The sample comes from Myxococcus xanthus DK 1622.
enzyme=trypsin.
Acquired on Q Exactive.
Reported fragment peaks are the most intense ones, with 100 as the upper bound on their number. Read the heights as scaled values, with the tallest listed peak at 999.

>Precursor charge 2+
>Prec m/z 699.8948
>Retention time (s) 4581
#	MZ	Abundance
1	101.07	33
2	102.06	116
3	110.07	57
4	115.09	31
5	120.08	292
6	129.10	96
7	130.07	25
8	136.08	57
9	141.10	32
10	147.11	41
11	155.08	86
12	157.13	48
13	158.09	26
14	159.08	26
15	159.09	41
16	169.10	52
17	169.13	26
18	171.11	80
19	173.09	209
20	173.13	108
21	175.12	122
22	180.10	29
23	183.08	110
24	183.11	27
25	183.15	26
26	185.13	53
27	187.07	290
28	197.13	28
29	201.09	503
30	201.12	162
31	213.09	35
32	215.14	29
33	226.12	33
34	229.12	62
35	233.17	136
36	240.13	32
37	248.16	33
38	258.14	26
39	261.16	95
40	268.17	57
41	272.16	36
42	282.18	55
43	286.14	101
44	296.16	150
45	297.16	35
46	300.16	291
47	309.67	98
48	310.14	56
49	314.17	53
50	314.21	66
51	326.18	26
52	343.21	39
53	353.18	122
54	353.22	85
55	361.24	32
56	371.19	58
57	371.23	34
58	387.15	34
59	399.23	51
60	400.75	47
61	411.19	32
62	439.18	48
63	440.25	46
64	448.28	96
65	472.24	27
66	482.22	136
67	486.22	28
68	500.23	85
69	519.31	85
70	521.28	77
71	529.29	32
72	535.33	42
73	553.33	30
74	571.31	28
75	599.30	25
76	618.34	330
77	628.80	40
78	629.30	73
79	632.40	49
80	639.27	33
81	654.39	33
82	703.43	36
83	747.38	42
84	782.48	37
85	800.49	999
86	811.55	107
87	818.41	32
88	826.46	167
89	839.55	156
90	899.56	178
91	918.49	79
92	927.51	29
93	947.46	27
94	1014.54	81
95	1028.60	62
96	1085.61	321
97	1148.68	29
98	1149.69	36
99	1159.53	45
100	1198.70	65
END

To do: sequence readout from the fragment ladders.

In neutral form, the 2+ precursor at m/z 699.8948 has a mass of 1397.775 Da.

Take water plus a proton (19.018) as the start and read the y series from the C-terminus:
y1 147.11: +128.09 = K
y2 248.16: +101.05 = T
y3 361.24: +113.08 = L/I
y4 448.28: +87.04 = S
y5 519.31: +71.03 = A
y6 632.40: +113.09 = L/I
y7 703.43: +71.03 = A
y8 800.49: +97.06 = P
y9 899.56: +99.07 = V
y10 1028.60: +129.04 = E
y11 1085.61: +57.01 = G
y12 1198.70: +113.09 = L/I
From the last y ion to the intact peptide (MH+): 200.08 = tentatively A + E, order unknown

Start at 1.007 (a proton) and follow the b series from the N-terminus:
b2 201.09: +200.08 = tentatively A + E, order unknown
b3 314.17: +113.08 = L/I
b4 371.19: +57.02 = G
b5 500.23: +129.04 = E
b6 599.30: +99.07 = V

That gives [200.08 Da]LGEVPALASLTK; these steps do not settle the rest. Mass does not tell L from I, so L stands for either.

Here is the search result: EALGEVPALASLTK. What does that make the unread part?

EA weighs 200.080, for the gap of 200.08.
The whole peptide comes to 1397.777 Da, against 1397.775 measured.

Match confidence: 99%
Annotation:
mz,ion
102.06,a(1)+
129.10,y(1)-H2O+
141.10,internal PA-CO
147.11,y(1)+
157.13,internal AL-CO
159.08,internal AS
169.10,internal PA
169.13,internal VP-CO
171.11,internal LG
173.09,a(2)+
173.13,internal SL-CO
183.08,b(2)-H2O+
183.11,internal SL-H2O
185.13,internal AL
187.07,internal GE
197.13,internal VP
201.09,b(2)+
201.12,internal SL
215.14,internal LT
229.12,internal EV
248.16,y(2)+
268.17,internal VPA
272.16,internal LAS
282.18,internal PAL
286.14,internal GEV
296.16,b(3)-H2O+
300.16,internal LGE
314.17,b(3)+
353.18,b(4)-H2O+
353.22,internal PALA
361.24,y(3)+
371.19,b(4)+
399.23,internal LGEV
400.75,y(8)++
440.25,internal PALAS
448.28,y(4)+
472.24,a(5)+
482.22,b(5)-H2O+
500.23,b(5)+
519.31,y(5)+
571.31,a(6)+
599.30,b(6)+
632.40,y(6)+
703.43,y(7)+
782.48,y(8)-H2O+
800.49,y(8)+
899.56,y(9)+
1028.60,y(10)+
1085.61,y(11)+
1198.70,y(12)+
Probable co-eluting peptide: FLLVRPIPPDEAEPGAAFR (3+), giving y(1)+ 175.12, b(2)+ 261.16, y(5)+ 521.28, y(6)+ 618.34, y(7)+ 747.38, y(8)+ 818.41, b(7)+ 839.55, y(9)+ 947.46, b(10)+ 1148.68, y(11)+ 1159.53